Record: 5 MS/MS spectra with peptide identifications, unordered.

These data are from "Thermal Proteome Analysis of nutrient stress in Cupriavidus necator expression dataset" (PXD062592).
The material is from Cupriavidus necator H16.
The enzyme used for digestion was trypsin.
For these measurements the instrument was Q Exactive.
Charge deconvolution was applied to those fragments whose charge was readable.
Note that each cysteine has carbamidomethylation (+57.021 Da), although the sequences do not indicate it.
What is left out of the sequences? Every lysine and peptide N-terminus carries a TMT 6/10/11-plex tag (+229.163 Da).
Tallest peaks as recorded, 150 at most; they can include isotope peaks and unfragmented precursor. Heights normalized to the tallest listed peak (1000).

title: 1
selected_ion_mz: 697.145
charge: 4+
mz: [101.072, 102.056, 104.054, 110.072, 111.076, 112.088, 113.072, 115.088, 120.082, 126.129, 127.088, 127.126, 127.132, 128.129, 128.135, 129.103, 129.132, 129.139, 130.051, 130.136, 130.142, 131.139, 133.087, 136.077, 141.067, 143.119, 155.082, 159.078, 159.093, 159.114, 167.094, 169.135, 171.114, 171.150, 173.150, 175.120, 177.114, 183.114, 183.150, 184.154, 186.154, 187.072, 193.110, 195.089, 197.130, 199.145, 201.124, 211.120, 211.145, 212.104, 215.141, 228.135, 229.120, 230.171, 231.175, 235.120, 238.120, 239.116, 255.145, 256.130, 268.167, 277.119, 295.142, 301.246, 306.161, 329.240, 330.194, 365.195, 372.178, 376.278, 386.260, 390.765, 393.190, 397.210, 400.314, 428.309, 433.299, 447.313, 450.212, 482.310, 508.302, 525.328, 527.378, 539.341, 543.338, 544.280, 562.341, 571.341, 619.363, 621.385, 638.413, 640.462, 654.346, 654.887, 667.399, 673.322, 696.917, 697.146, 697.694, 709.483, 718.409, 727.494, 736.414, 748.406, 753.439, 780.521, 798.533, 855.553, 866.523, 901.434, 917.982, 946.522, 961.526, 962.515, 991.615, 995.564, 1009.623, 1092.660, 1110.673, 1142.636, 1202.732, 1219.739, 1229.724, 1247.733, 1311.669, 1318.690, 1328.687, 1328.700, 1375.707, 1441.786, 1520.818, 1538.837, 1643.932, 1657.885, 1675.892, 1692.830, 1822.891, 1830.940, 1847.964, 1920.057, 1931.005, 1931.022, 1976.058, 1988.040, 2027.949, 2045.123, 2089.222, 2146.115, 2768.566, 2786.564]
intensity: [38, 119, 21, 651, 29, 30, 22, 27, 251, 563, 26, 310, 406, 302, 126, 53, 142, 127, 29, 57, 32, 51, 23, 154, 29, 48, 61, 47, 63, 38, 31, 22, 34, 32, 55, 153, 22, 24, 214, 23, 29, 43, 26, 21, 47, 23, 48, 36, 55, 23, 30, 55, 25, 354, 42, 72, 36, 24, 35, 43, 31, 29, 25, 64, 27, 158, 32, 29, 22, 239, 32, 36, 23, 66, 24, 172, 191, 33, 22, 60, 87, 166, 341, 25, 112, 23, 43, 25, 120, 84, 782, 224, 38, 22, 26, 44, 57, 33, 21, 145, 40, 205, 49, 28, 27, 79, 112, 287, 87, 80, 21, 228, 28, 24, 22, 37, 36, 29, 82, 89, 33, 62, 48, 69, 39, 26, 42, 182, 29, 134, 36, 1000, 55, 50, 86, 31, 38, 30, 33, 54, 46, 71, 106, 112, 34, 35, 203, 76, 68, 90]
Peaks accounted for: y1 175.120, y4 525.328, y5 638.413, y6 753.439, y7 866.523, y8 995.564, y9 1142.636, y11 1328.700, y12 1441.786, y13 1538.837, y14 1675.892, y17 1931.022, y18 1988.040, y20 2146.115, b1 329.240, b2 428.309, b3 527.378, b4 640.462, b5 727.494, b6 798.533, b7 855.553, b9 1009.623, b10 1110.673, b11 1247.733, b15 1643.932, b17 1920.057, y2-NH3 255.145, y4-NH3 508.302, y5-NH3 621.385, y6-NH3 736.414, y11-NH3 1311.669, y13-H2O 1520.818, y14-H2O 1657.885, b5-H2O 709.483, b6-H2O 780.521, b9-H2O 991.615, b10-H2O 1092.660, b11-H2O 1229.724, a1 301.246, a2 400.314, a11 1219.739, precursor⁴⁺ 697.146, int GP-CO 127.088, int SA-H2O 141.067, int IG-CO 143.119, int GP 155.082, int SA 159.078, int IG 171.114, int VV-CO 171.150, int LS-H2O 183.114, int PI-CO 183.150, int GE 187.072, int VV 199.145, int LS 201.124, int TH-CO 211.120, int PI 211.145, int GPG 212.104, int ID 229.120, int HP 235.120, int PGT-H2O 238.120, int TH 239.116, int PGT 256.130, int PIG 268.167, int EF 277.119, int PGTH 393.190, int PIGE 397.210, int PIGEF 544.280, int PIGEFE 673.322, imm(E) 102.056, imm(H) 110.072, imm(R-NH3) 112.088, imm(F) 120.082, cleaved tag 230.171, reporter ion 126.129, reporter ion 127.126, reporter ion 127.132, reporter ion 128.129, reporter ion 128.135, reporter ion 129.132, reporter ion 129.139, reporter ion 130.136, reporter ion 130.142, reporter ion 131.139, imm(H) isotope 111.076, int PI-CO isotope 184.154, cleaved tag isotope 231.175
Leading candidate: VVVLSAGPGTHPIGEFEIDLPRPR
Estimated confidence: 0.99
Not ruled out: none in contention
Elemental formula: C124[13C]4H206N33[15N]O35 | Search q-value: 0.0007 | Order not shown by the fragments: P8-G9, G14-E15, P21-P23

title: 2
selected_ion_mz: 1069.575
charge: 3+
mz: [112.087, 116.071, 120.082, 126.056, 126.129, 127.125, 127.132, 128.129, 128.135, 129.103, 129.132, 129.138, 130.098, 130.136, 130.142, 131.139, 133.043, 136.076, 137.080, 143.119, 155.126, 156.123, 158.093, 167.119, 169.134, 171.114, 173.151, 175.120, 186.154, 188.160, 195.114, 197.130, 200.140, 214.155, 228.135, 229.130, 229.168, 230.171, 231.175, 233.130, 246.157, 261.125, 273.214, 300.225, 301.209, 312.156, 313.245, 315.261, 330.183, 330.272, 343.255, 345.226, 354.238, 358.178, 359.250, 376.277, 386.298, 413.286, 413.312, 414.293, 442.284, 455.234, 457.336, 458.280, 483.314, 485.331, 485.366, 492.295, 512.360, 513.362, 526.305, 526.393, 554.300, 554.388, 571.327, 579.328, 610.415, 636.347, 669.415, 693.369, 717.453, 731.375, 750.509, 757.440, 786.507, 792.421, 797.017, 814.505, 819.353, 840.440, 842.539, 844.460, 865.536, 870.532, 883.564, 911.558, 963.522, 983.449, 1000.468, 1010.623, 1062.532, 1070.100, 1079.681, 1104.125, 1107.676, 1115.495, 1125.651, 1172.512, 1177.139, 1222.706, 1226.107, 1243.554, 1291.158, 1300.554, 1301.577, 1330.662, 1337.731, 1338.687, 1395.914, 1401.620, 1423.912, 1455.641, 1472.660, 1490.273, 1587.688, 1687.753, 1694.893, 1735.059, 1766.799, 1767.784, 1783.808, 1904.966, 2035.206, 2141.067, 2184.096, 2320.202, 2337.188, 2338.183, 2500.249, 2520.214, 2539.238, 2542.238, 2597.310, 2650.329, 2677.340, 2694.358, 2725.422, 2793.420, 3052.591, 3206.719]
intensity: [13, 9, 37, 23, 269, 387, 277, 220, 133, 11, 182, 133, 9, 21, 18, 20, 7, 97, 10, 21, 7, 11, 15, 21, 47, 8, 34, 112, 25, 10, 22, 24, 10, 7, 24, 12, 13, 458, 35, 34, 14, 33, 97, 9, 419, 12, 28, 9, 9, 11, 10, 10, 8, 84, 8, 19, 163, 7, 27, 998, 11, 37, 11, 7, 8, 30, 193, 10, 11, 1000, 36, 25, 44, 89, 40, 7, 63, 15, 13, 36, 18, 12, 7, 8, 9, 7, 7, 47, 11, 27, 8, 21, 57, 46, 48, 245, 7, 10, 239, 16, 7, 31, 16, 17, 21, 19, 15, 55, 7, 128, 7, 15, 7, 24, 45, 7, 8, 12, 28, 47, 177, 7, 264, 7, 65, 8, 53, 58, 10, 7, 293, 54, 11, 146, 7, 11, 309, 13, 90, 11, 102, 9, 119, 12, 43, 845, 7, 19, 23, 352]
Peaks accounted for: y1 175.120, y2 246.157, y3 345.226, y4 492.295, y5 579.328, y6 636.347, y7 693.369, y8 840.440, y9 1000.468, y10 1115.495, y11 1172.512, y12 1243.554, y14 1401.620, y15 1472.660, y16 1587.688, y18 1783.808, y19 2141.067, y21 2337.188, y22 2500.249, y23 2597.310, y24 2694.358, y25 2793.420, b1 301.209, b2 414.293, b3 513.362, b4 610.415, b6 870.532, b9 1423.912, b12 1735.059, b16 2035.206, b18²⁺ 1104.125, y1-NH3 158.093, y2-NH3 229.130, y9-NH3 983.449, y15-NH3 1455.641, y18-NH3 1766.799, y19-NH3²⁺ 1062.532, y24-NH3 2677.340, y24-H2O²⁺ 1338.687, a1 273.214, a2 386.298, a3 485.366, a6 842.539, a9 1395.914, precursor 3206.719, int VA-CO 143.119, int PP-CO 167.119, int VP-CO 169.134, int VA 171.114, int PP 195.114, int VP 197.130, int PY-CO 233.130, int PY 261.125, int PVD 312.156, int PPY 358.178, int VK 457.336, int PPYPV 554.300, int PVK 554.388, int KPVD 669.415, int YPVK 717.453, int PVKPV 750.509, int PYPVK 814.505, int PVKPVD 865.536, int PPYPVK 911.558, imm(R-NH3) 112.087, imm(F) 120.082, imm(C(cam)) 133.043, imm(Y) 136.076, cleaved tag 230.171, reporter ion 126.129, reporter ion 127.125, reporter ion 127.132, reporter ion 128.129, reporter ion 128.135, reporter ion 129.132, reporter ion 129.138, reporter ion 130.136, reporter ion 130.142, reporter ion 131.139, imm(Y) isotope 137.080, cleaved tag isotope 231.175, y21 isotope 2338.183
Leading candidate: ALVPPYPVKPVDATGAGDCFGGSFVAR
Estimated confidence: 0.99
Not ruled out: none in contention
Elemental formula: C141[13C]8H230N34[15N]2O40S | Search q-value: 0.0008 | Order not shown by the fragments: P7-V8, P10-V11, T14-G15

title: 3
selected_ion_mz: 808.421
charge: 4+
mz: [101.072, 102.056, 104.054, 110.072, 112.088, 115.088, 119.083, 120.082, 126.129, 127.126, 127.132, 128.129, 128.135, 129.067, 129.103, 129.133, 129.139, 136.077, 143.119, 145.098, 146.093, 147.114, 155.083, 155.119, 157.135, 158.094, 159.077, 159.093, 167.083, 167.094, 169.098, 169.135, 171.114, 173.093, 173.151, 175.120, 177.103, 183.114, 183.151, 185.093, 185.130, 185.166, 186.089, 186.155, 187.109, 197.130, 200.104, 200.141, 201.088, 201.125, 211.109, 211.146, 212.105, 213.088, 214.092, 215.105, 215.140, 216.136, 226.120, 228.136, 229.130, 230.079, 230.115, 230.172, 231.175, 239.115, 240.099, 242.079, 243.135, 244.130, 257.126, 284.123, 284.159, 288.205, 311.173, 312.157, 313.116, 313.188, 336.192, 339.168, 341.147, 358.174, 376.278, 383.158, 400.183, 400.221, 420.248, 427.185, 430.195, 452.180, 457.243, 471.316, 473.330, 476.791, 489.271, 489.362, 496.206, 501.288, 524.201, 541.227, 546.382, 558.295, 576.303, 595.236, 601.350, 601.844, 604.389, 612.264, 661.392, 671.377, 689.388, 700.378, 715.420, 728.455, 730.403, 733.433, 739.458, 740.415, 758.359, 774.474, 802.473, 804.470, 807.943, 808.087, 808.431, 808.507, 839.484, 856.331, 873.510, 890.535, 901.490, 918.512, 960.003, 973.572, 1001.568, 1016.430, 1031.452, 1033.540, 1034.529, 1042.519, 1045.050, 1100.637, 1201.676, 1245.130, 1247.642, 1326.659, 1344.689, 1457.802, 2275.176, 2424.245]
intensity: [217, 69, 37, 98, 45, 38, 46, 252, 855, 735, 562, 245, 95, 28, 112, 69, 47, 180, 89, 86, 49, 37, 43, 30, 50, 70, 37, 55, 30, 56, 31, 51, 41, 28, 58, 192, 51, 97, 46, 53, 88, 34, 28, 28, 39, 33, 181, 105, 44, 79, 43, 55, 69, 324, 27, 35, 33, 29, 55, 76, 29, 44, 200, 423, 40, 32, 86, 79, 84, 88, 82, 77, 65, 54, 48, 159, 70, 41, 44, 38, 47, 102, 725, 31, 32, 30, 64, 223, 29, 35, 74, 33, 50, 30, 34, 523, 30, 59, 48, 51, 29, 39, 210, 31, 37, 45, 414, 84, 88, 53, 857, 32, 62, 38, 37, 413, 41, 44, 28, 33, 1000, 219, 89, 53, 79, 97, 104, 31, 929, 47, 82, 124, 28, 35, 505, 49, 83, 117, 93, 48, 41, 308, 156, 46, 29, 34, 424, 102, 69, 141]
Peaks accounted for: y1 376.278, y2 489.362, y3 604.389, y4 733.433, y5 804.470, y6 918.512, y7 1033.540, y9 1247.642, y10 1344.689, b3 489.271, b4 576.303, b5 689.388, b6 802.473, b7 873.510, b8 1001.568, b9 1100.637, b10 1201.676, b12 1457.802, y4-H2O 715.420, y6-NH3 901.490, b4-H2O 558.295, b5-H2O 671.377, a5 661.392, a6 774.474, a8 973.572, int AG 129.067, int LA-CO 157.135, int NA-CO 158.094, int SA 159.077, int AP 169.098, int AE-CO 173.093, int SI-H2O 183.114, int PD-CO 185.093, int LA 185.130, int NA 186.089, int DV-CO 187.109, int AQ 200.104, int QV-CO 200.141, int AE 201.088, int SI 201.125, int TQ-H2O 212.105, int PD 213.088, int DV 215.105, int QV 228.136, int QQ-CO 229.130, int DN 230.079, int TQ 230.115, int QQ 257.126, int APD 284.123, int PDV 312.157, int LAQ 313.188, int TQQ 358.174, int QVGD 400.183, int AQVT 400.221, int PDVD 427.185, int QVTQ 457.243, int PDVDN 541.227, int PDVDNA 612.264, imm(Q) 101.072, imm(E) 102.056, imm(M) 104.054, cleaved tag 230.172, reporter ion 126.129, reporter ion 127.126, reporter ion 127.132, reporter ion 128.129, reporter ion 128.135, reporter ion 129.133, reporter ion 129.139, int PD isotope 214.092, cleaved tag isotope 231.175
Leading candidate: MAGSILAQVTQQVGDSAPDVDNAEDLK
Estimated confidence: 0.99
Not ruled out: none in contention
Elemental formula: C131[13C]8H230N34[15N]2O49S | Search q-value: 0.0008 | Order not shown by the fragments: M1-G3, V13-A17, D19-V20

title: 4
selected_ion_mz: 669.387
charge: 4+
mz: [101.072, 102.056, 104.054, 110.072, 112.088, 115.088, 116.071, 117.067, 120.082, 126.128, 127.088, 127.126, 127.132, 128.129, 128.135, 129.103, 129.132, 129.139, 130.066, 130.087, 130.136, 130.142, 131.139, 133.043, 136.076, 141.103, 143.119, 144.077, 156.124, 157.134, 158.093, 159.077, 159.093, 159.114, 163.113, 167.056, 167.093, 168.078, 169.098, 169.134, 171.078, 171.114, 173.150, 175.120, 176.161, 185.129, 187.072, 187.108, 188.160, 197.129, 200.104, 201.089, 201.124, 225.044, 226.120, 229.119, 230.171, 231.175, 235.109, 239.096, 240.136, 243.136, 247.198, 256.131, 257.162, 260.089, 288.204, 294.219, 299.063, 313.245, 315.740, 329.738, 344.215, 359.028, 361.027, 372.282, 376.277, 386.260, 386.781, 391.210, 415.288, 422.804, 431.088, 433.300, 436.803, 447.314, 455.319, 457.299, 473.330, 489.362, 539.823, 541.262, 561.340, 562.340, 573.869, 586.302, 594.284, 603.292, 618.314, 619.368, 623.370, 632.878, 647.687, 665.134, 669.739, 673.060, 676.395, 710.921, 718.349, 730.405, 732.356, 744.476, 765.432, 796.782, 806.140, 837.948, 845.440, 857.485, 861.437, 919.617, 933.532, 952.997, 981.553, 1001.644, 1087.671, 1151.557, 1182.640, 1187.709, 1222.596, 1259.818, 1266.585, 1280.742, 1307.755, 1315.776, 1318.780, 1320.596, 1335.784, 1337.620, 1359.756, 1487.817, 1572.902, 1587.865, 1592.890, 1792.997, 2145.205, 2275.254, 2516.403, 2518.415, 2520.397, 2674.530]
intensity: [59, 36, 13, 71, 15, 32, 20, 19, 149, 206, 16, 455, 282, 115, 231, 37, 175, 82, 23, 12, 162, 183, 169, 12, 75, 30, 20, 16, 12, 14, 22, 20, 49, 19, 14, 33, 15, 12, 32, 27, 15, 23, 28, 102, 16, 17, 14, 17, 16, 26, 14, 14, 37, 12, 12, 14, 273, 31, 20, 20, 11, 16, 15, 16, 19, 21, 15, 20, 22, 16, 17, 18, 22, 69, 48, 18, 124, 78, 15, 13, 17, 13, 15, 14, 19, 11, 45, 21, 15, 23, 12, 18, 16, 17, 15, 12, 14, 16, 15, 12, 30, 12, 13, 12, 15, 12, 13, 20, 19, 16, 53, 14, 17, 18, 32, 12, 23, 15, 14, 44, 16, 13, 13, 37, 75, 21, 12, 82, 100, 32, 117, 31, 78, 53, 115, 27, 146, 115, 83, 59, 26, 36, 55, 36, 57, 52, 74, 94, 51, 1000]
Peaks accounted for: y1 175.120, y2 288.204, y6 730.405, y7 1087.671, y9 1315.776, b1²⁺ 294.219, b2²⁺ 329.738, b4²⁺ 436.803, b5 1001.644, b7 1187.709, b9 1359.756, b11 1587.865, b14 2145.205, y1-NH3 158.093, precursor-NH3⁴⁺ 665.134, precursor 2674.530, imm(E) 102.056, imm(R-NH3) 112.088, cleaved tag 230.171, reporter ion 126.128, reporter ion 127.126, reporter ion 127.132, reporter ion 128.129, reporter ion 128.135, reporter ion 129.132, reporter ion 129.139, reporter ion 130.136, reporter ion 130.142, reporter ion 131.139, cleaved tag isotope 231.175
Leading candidate: KALTEADGDLDKAEELLR
Estimated confidence: 0.90
Not ruled out: none in contention
Elemental formula: C108[13C]12H203N26[15N]3O38 | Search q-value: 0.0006 | Order not shown by the fragments: L3-T4, A6-D7, G8-D9, L10-D11, A13-E14, E15-L16

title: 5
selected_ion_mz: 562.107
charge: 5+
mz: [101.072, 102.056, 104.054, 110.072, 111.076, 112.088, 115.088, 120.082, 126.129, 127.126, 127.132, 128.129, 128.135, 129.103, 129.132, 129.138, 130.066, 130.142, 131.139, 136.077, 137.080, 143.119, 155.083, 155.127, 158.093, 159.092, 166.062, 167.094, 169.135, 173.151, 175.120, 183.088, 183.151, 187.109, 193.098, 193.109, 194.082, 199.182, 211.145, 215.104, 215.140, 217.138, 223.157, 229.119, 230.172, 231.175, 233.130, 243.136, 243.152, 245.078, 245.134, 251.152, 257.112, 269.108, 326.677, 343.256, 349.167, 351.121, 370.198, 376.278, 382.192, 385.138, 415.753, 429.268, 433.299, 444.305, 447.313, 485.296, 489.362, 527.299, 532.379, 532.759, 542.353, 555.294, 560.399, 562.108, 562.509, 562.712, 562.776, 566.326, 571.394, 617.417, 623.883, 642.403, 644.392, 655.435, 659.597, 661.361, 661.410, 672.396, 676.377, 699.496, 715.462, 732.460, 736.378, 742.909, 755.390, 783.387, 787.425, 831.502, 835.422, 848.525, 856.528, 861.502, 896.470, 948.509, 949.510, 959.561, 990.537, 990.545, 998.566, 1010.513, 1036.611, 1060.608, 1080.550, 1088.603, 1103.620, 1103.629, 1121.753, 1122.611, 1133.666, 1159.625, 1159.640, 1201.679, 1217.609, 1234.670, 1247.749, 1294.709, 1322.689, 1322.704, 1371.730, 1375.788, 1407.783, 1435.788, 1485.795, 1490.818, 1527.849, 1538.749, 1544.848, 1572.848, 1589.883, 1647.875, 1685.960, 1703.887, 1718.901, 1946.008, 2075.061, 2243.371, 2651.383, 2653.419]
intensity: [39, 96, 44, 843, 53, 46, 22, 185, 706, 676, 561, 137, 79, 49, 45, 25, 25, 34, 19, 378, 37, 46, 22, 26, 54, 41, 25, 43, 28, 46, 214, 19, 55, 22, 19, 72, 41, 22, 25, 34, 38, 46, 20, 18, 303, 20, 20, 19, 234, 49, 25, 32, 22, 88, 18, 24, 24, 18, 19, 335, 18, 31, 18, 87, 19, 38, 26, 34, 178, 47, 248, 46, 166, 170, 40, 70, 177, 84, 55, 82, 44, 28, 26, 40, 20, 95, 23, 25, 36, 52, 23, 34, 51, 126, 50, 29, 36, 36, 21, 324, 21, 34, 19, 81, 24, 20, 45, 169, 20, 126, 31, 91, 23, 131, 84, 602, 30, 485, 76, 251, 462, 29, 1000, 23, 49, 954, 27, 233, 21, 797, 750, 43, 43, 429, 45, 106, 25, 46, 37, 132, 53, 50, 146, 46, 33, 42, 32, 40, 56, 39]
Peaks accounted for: y1 175.120, y2 532.379, y4 732.460, y5 861.502, y6 990.545, y7 1103.629, y8 1234.670, y9 1371.730, y10²⁺ 742.909, y11 1647.875, y12 1718.901, b3 831.502, b4 959.561, b5 1088.603, b6 1159.640, b7 1322.704, b8 1435.788, b9 1572.848, b10 1703.887, b12 1946.008, b13 2075.061, y1-NH3 158.093, y3-NH3 644.392, a5 1060.608, a7 1294.709, a9 1544.848, precursor⁵⁺ 562.108, int LE-CO 215.140, int ML-CO 217.138, int LH-CO 223.157, int LE 243.136, int ED 245.078, int ML 245.134, int LH 251.152, int HM 269.108, int LHM 382.192, imm(Q) 101.072, imm(E) 102.056, imm(M) 104.054, imm(H) 110.072, imm(R-NH3) 112.088, imm(Y) 136.077, cleaved tag 230.172, reporter ion 126.129, reporter ion 127.126, reporter ion 127.132, reporter ion 128.129, reporter ion 128.135, reporter ion 129.132, reporter ion 129.138, reporter ion 130.142, reporter ion 131.139, imm(H) isotope 111.076, imm(Y) isotope 137.080, cleaved tag isotope 231.175
Leading candidate: KEDQEAYLHMLEEAEKR
Estimated confidence: 0.99
Not ruled out: none in contention
Elemental formula: C114[13C]12H203N28[15N]3O38S | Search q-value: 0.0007 | Order not shown by the fragments: K1-D3, A14-E15